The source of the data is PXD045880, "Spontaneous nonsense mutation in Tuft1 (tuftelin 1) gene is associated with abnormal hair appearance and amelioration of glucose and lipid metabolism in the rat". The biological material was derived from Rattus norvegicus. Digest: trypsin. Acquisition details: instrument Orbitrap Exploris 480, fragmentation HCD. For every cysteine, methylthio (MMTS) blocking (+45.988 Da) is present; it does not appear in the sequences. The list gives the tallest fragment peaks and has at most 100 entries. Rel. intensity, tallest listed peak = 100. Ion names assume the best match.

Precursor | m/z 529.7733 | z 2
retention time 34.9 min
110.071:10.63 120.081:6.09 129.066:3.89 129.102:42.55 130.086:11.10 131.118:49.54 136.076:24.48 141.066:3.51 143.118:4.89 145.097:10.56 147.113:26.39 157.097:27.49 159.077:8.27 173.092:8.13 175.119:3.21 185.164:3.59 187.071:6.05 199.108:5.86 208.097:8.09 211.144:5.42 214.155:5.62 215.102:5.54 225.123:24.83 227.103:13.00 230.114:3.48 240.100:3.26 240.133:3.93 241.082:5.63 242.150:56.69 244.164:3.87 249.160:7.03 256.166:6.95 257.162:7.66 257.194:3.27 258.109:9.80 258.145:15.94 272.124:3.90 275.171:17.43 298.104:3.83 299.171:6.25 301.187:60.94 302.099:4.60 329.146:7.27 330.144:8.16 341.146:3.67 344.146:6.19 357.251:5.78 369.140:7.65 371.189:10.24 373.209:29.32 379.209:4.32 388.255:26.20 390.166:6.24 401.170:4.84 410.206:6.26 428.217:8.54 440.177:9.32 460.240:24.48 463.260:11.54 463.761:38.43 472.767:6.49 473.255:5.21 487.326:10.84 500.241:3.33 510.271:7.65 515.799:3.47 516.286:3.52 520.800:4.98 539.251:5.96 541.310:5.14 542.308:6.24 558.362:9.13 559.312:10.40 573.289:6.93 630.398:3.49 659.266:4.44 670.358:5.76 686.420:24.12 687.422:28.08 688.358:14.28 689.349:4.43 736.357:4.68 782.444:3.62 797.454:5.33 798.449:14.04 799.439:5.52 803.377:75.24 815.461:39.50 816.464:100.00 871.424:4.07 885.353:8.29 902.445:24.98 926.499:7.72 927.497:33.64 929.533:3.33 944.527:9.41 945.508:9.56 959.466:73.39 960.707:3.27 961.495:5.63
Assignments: 147.11 y1, 373.21 y3, 460.24 y4, 559.31 y5, 688.36 y6, 803.38 y7, 902.45 y8, 959.47 y9, 157.10 b2, 256.17 b3, 371.19 b4, 500.24 b5, 130.09 y1-NH3, 258.15 y2-H2O, 129.10 a2, 272.12 int GVD, 344.15 int VDE
First choice: VGVDEVSPEK
Probability: 99%
Modified residues: none; Elemental formula: C45H75N11O18; Bonds covered: 8 of 9; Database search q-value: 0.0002; Protein: Complement component C9 (C9, Q62930); Location: 251-260; Order not shown by the fragments: P8-E9
Likely also present: IQEGAAVLQK, 2+, precursor 528.81. Ions: 242.15 b2, 275.17 y2, 388.26 y3, 428.22 b4, 487.33 y4, 558.36 y5, 686.42 y7, 782.44 b8, 815.46 y8